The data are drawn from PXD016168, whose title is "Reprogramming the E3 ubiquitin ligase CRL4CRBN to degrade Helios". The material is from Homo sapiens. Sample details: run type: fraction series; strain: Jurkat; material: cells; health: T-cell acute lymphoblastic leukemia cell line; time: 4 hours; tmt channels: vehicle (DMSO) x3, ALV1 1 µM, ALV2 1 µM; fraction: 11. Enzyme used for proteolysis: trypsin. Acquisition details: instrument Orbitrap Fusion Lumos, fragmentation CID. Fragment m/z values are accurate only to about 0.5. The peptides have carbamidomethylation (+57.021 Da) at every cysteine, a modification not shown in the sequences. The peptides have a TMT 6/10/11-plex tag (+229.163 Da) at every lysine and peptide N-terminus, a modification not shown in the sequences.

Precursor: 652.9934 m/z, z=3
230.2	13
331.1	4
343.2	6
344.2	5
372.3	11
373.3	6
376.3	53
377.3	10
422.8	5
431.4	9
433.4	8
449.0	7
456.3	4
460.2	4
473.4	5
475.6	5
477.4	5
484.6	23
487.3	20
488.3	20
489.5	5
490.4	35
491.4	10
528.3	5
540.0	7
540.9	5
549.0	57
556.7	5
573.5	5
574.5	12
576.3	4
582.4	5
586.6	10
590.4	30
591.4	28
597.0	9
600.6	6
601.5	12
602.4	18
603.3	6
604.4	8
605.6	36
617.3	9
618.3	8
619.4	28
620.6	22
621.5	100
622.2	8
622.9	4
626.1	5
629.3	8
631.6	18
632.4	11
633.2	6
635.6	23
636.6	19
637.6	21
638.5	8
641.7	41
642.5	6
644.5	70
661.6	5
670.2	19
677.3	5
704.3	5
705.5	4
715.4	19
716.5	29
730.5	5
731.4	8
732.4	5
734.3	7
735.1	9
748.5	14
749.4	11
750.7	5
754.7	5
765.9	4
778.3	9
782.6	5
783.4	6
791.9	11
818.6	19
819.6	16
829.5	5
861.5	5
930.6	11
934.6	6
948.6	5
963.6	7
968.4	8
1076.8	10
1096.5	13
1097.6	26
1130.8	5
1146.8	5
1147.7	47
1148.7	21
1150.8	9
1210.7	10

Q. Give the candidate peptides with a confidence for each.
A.
- FEEM(+15.99)NAELEENK (prob. 99%)

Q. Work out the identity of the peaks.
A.
m/z 376.3: y(1)
m/z 490.4: y(2)
m/z 619.4: y(3)
m/z 748.5: y(4)
m/z 861.5: y(5)
m/z 431.4: y(5)++
m/z 484.6: b(6)++
m/z 1096.5: b(7)
m/z 549.0: b(7)++
m/z 605.6: b(8)++
m/z 670.2: b(9)++
m/z 601.5: y(3)-H2O
m/z 602.4: y(3)-NH3
m/z 730.5: y(4)-H2O
m/z 731.4: y(4)-NH3
m/z 617.3: b(3)-H2O
m/z 491.4: y(2) isotope
m/z 603.3: y(3)-NH3 isotope

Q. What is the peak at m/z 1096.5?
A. Ion: b(7). m/z: 1096.5. Corresponds to the first 7 residues (FEEMNAE), charge 1+.

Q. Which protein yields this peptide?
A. E3 ubiquitin-protein ligase BRE1A (RNF20, Q5VTR2), residues 325 to 336.

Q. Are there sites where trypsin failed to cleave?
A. Zero.

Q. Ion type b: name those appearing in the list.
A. b6, b7, b8 and b9.